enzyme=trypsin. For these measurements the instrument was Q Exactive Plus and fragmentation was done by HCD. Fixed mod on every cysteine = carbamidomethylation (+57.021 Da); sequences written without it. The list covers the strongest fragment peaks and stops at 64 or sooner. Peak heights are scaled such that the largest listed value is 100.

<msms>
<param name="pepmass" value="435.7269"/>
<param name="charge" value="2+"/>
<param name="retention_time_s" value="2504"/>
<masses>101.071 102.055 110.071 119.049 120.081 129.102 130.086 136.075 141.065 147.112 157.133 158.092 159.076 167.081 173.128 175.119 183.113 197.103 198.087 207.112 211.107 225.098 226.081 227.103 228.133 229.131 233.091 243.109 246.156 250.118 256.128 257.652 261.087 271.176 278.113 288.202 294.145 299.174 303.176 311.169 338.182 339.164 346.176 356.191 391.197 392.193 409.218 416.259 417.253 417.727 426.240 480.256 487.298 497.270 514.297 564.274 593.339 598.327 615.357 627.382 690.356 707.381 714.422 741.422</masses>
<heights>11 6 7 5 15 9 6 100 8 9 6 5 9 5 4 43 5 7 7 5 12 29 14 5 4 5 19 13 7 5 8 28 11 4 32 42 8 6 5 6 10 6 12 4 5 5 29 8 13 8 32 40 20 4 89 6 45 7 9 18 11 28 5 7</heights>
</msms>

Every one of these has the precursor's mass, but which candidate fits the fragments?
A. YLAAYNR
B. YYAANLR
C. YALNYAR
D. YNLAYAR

Selected: D, YNLAYAR. Ion matches (b and y): 2 for A, 3 for B, 4 for C and 8 for D.

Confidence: confident, 99%
Fragment annotation: 136.075 = Y immonium | 158.092 = y(1)-NH3+ | 175.119 = y(1)+ | 229.131 = y(2)-NH3+ | 246.156 = y(2)+ | 250.118 = a(2)+ | 261.087 = b(2)-NH3+ | 278.113 = b(2)+ | 391.197 = b(3)+ | 392.193 = y(3)-NH3+ | 409.218 = y(3)+ | 480.256 = y(4)+ | 593.339 = y(5)+ | 690.356 = y(6)-NH3+ | 707.381 = y(6)+
Looks chimeric with: QNLPEIR (2+, m/z 435.25): 243.109 = b(2)+ | 288.202 = y(2)+ | 356.191 = b(3)+ | 514.297 = y(4)+ | 627.382 = y(5)+ | 741.422 = y(6)+